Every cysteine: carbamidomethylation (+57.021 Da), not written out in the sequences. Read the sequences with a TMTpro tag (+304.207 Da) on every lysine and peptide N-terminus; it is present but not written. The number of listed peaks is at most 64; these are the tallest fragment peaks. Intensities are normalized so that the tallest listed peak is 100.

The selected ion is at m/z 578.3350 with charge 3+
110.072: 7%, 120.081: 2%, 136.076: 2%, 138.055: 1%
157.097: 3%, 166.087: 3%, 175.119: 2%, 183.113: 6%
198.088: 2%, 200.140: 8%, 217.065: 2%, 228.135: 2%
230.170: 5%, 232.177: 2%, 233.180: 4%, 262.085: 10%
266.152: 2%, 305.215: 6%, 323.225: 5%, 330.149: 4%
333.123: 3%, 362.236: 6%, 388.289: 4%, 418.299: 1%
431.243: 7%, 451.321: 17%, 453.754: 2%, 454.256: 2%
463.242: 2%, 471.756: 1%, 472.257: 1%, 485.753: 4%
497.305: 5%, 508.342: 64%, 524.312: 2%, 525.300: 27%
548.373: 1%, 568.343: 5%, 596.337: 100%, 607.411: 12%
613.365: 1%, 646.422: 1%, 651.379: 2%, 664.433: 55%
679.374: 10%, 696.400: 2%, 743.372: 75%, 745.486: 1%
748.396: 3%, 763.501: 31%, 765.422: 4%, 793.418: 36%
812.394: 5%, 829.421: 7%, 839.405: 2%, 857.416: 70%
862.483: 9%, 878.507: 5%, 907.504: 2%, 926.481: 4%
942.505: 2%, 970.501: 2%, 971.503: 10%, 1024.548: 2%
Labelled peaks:
m/z 596.337: b3+
m/z 743.372: b4+
m/z 857.416: b5+
m/z 508.342: y2+
m/z 664.433: y4+
m/z 793.418: b5-CH4SO+
m/z 763.501: y5+
m/z 525.300: b2+
m/z 451.321: y1+
m/z 607.411: y3+
m/z 262.085: int(M(ox)N)
m/z 679.374: b4-CH4SO+
m/z 200.140: int(NI-CO)
m/z 829.421: a5+
m/z 305.215: intact tag
m/z 362.236: b1+
m/z 497.305: a2+
m/z 568.343: a3+
m/z 157.097: int(VG)
m/z 333.123: int(AM(ox)N)
m/z 136.076: imm. Y
m/z 970.501: b6+
m/z 839.405: b5-H2O+
m/z 942.505: a6+
m/z 228.135: int(NI)
m/z 646.422: y4-H2O+
Candidate sequences:
* GYAM(ox)NIVGVGK	almost certain
Elemental formula: C65[13C]14H131N15[15N]4O21S
Calculated mass: 1731.9839 Da
Explained intensity: 82%
Backbone bonds with an ion: 10 of 10
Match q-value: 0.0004
Species: Python bivittatus
Order not shown by the fragments: none

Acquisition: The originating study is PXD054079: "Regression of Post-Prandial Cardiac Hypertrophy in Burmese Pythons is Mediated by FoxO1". Source species: Python bivittatus. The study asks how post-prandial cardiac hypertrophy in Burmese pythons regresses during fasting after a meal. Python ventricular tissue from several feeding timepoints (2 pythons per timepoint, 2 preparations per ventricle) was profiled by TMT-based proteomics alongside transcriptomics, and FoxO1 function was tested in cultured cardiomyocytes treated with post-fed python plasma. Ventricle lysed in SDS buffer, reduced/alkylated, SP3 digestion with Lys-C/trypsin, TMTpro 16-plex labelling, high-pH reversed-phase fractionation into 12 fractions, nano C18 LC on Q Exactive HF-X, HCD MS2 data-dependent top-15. Experimental condition: material: heart ventricle tissue; mixed: pooled feeding timepoints (TMT multiplex). The proteins underwent trypsin digestion. The spectra were recorded on Q Exactive HF-X. The software merged each recognised isotope cluster into one peak at charge 1.